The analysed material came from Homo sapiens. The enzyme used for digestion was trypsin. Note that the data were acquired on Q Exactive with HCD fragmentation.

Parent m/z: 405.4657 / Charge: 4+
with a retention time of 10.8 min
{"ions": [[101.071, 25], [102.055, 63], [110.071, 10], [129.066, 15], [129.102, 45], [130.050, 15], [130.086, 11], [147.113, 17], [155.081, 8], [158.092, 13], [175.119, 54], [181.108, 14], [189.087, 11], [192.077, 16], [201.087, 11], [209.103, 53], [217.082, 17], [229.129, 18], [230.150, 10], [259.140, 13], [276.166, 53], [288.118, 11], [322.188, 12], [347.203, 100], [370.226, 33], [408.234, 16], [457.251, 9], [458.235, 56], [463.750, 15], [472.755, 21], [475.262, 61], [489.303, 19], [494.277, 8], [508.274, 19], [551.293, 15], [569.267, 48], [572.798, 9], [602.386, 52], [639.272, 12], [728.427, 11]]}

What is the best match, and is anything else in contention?
TKKQELSEAEQATR
Assignment confidence: very strong

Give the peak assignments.
y3 347.203; Imm-E 102.055; y4 475.262; y4-NH3 458.235; y1 175.119; y2 276.166; Imm-Q 101.071; b8^2+ 472.755; b9^2+ 508.274; y4-H2O^2+ 229.129; internal SE 217.082; b7^2+ 408.234; b8-H2O^2+ 463.750; y1-NH3 158.092; y2-NH3 259.140; internal SE-CO 189.087; internal SEA 288.118; internal EA 201.087; b6 728.427; b2 230.150; y4-H2O 457.251; b10^2+ 572.798
Probable co-eluting peptide: AHLGTALK/2 at m/z 405.75, with y1 147.113; b2 209.103; b3 322.188; y5 489.303; b6 551.293; y6 602.386